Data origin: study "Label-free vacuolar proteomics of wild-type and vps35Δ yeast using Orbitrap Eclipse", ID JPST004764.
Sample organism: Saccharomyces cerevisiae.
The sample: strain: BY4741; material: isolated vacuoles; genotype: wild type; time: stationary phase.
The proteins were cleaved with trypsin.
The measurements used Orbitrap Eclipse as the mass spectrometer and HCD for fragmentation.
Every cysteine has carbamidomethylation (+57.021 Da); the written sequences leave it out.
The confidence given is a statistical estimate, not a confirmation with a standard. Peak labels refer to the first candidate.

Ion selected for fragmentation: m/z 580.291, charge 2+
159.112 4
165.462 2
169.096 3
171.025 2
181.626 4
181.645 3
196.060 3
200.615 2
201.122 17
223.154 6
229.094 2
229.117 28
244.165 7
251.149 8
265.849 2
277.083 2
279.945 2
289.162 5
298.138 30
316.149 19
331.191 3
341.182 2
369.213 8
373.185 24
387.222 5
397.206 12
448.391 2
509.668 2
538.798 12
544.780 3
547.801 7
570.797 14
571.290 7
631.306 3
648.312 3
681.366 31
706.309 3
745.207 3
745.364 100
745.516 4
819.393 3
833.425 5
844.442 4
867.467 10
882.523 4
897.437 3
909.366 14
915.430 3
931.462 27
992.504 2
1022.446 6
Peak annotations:
  648.312 y5
  745.364 y6 +P
  373.185 y6^2
  931.462 y8 +SV
  229.117 b2 +VE
  316.149 b3 +S
  681.366 y6-CH4SO
  867.467 y8-CH4SO
  298.138 b3-H2O
  397.206 b4-H2O
  201.122 a2
  571.290 precursor-H2O^2
Best hit: VESVPQM[+15.9949]TPR
Match confidence: 70%
Lower-ranked matches: none of these (30%)